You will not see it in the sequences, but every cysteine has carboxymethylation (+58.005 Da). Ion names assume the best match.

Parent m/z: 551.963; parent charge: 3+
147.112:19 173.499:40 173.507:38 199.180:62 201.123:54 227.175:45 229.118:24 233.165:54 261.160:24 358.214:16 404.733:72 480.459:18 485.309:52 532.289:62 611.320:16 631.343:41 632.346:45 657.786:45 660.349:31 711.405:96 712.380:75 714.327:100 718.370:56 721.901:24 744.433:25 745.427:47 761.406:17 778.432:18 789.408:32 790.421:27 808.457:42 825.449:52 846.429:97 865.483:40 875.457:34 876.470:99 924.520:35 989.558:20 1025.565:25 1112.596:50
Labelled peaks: y1 = 147.112 | y4 = 485.309 | y6 = 711.405 | y7 = 808.457 | y7^2 = 404.733 | y8 = 865.483 | b4 = 532.289 | b5 = 718.370 | b6 = 789.408 | b7 = 846.429 | a6 = 761.406
Ranking:
  RFLDWAGPPEPLQK - firm
Molecular formula: C78H116N20O20 | Intensity explained: 33% | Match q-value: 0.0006 | Precursor neutral mass: 1652.867 Da | Residues the ladder does not order: R1-D4, P9-E10, P11-Q13

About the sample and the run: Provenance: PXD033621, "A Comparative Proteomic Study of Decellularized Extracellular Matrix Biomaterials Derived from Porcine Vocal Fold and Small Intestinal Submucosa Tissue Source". This sample is of Sus scrofa origin. Conditions of this sample: material: vocal fold; treatment: native (not decellularized). Digested with trypsin. The experiment used Orbitrap Fusion as its mass spectrometer.